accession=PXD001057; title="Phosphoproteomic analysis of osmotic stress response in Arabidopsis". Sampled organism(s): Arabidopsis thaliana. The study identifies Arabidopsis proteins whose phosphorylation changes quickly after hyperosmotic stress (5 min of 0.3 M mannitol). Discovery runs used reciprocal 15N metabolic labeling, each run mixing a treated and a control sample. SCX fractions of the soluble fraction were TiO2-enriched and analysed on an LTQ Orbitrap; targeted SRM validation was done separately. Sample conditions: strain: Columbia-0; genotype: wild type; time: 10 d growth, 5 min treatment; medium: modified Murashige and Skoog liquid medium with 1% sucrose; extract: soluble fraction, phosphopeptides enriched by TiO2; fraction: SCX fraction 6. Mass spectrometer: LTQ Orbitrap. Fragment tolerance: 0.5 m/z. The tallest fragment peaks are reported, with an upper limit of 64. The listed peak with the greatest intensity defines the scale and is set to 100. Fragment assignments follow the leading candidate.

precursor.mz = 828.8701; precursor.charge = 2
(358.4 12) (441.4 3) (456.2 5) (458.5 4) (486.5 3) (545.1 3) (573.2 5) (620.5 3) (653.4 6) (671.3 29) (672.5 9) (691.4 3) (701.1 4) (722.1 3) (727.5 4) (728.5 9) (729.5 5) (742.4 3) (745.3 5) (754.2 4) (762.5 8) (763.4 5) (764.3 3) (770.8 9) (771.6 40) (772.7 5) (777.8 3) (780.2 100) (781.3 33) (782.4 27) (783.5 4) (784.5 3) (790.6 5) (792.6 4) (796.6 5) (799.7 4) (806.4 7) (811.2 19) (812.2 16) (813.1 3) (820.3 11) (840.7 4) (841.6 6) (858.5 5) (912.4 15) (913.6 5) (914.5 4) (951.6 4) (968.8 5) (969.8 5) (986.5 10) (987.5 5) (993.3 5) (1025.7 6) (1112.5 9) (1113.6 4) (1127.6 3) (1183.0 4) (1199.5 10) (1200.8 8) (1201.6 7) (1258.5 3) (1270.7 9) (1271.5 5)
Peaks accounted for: y4 = 456.2, y6 = 671.3, y8 = 912.4, y10 = 1112.5, y11 = 1199.5, y12 = 1270.7, y14²⁺ = 728.5, b8 = 745.3, b9 = 858.5, b10 = 986.5, b12 = 1201.6, y6-H2O = 653.4, b8-H2O = 727.5, precursor-H3PO4²⁺ = 780.2, y6 isotope = 672.5, y8 isotope = 913.6, b10 isotope = 987.5, y10 isotope = 1113.6, y12 isotope = 1271.5
Peptide call: SNGQASSLLQSQGS[Phospho]GR
Assignment confidence: confident
Elemental formula: C61H106N23O29P | Error: -0.5 ppm | Cleavages seen: 8 of 15 | Organism: Arabidopsis thaliana | Residues whose order the peaks leave open: S1-N2, G3-Q4, S7-L8, S11-Q12, G13-R16